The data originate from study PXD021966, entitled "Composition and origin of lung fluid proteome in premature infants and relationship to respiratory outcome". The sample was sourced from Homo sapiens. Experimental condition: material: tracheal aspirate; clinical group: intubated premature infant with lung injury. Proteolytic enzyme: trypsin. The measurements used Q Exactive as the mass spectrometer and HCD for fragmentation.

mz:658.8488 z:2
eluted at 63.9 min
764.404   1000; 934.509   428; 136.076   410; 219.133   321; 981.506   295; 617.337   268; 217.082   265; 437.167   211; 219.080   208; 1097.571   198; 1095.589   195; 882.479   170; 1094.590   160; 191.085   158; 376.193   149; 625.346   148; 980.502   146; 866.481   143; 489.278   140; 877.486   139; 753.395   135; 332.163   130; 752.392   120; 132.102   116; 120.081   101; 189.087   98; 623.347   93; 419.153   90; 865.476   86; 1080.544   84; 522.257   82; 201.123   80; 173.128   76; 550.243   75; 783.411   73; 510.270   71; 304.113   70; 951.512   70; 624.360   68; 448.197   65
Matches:
1. LFNHLSAVSESI: 90%
PTMs: none
Monoisotopic mass: 1315.6772 Da
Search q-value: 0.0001
Protein match: Adenylyl cyclase-associated protein 1 (CAP1, Q01518)
Residues: 127-138
Peptide ends: one end was not made by the enzyme
Peak assignments:
219.133 → y2
882.479 → b8
625.346 → b5
132.102 → y1
120.081 → imm(F)
1080.544 → b10-H2O
201.123 → y2-H2O
783.411 → b7
951.512 → b9-H2O